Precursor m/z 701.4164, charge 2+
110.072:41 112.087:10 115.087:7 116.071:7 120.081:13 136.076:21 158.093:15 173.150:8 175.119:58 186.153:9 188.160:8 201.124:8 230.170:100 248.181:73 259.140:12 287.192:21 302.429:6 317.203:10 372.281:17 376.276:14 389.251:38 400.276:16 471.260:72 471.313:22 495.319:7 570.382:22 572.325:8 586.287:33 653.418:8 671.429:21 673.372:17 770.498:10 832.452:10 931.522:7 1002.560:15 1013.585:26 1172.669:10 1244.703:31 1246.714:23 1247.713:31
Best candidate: [+229.1629]-GIAVTVQDITR 0.99
Monoisotopic mass: 1400.8190 Da; Error: -0.5 ppm; Explained intensity: 48%; Bond coverage: 8 of 10; Measured neutral mass: 1400.818 Da; Residues the ladder does not order: Q7-D8, I9-T10
Peaks accounted for: 112.087 (immonium R-NH3) | 158.093 (y(1)-NH3) | 175.119 (y(1)) | 230.170 (intact tag) | 259.140 (y(2)-NH3) | 287.192 (b(1)) | 372.281 (a(2)) | 389.251 (y(3)) | 400.276 (b(2)) | 471.313 (b(3)) | 570.382 (b(4)) | 653.418 (b(5)-H2O) | 671.429 (b(5)) | 770.498 (b(6)) | 832.452 (y(7)) | 931.522 (y(8)) | 1002.560 (y(9)) | 1013.585 (b(8))

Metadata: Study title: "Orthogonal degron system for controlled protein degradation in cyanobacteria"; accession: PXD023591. Organism of origin: Synechococcus elongatus PCC 7942 = FACHB-805. Sample conditions: strain: PCC 7942; method: TMT labelling, nanoLC-MS/MS Q Exactive HF-X, HCD DDA; mixed conditions: uninduced, 2 h induced, 4 h induced degron system (3 replicates each). Protein digestion was performed with trypsin.